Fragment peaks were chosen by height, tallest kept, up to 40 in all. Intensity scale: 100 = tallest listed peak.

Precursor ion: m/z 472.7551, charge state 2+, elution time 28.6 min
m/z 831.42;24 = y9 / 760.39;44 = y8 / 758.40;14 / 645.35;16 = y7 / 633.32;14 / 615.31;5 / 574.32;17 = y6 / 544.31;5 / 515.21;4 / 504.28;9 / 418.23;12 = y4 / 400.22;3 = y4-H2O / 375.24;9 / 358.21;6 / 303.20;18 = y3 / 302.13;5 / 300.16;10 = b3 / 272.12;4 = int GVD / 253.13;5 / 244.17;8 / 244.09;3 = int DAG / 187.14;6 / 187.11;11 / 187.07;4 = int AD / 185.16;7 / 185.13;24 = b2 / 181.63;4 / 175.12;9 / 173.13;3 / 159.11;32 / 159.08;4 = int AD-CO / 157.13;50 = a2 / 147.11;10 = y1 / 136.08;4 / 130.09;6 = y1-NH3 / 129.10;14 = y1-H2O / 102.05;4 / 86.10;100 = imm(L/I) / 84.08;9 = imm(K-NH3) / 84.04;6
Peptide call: LADAGVDGVK
Match confidence: high, 99%
Alternative assignments: none in contention
Chemical formula: C40H69N11O15
Calculated monoisotopic mass: 943.4975 Da
Error: -1.9 ppm
Share of listed intensity explained: 69%
Backbone bonds with an ion: 7 of 9
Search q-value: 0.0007
Cleavage: one end was not made by the enzyme

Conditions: Source organism: Arabidopsis thaliana. Protein cleavage by trypsin. Peptides were fragmented with HCD and the spectra were recorded on Orbitrap Fusion.